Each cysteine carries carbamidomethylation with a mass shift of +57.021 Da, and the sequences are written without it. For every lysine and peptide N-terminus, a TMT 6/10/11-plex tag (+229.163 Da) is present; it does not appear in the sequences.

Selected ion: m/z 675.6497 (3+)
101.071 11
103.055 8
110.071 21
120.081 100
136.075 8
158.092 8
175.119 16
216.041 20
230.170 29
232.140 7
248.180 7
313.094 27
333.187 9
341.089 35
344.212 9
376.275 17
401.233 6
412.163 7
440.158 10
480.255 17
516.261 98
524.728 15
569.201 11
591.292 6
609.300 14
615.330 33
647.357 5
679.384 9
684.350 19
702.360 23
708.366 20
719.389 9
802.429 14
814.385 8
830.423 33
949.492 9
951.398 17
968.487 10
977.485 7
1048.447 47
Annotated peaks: 120.081 is imm(F), 516.261 is b3+, 1048.447 is y8+, 341.089 is int. PY[Phospho], 830.423 is b6+, 615.330 is b4+, 230.170 is cleaved tag, 313.094 is int. PY[Phospho]-CO, 702.360 is b5+, 708.366 is y6+, 216.041 is imm(Y(ph)), 684.350 is b5-H2O+, 951.398 is y7+, 480.255 is y4+, 175.119 is y1+, 524.728 is y8++, 802.429 is a6+, 609.300 is y5+, 569.201 is int. PY[Phospho]VE, 101.071 is imm(Q), 440.158 is int. PY[Phospho]V, 333.187 is y3+, 949.492 is a7+, 344.212 is b1+, 136.075 is imm(Y), 158.092 is y1-NH3+, 977.485 is b7+, 232.140 is y2+, 401.233 is b2+, 591.292 is y5-H2O+
Proposed peptide: NGDVSQFPY[Phospho]VEFTGR (very strong)
Chemical formula: C85[13C]4H131N21[15N]O30P
Calculated monoisotopic mass: 2023.9244 Da
Mass error: +1.4 ppm
Matched intensity: 87%
Cleavages seen: 14 of 14
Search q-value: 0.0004
Species: Mus musculus
Precursor neutral mass: 2023.927 Da

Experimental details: Organism: Mus musculus. Experimental condition: method: TMT labelled, phosphopeptide enrichment, LC-MS/MS; extract: phosphotyrosine enrichment. Cleaved with trypsin. These are HCD spectra.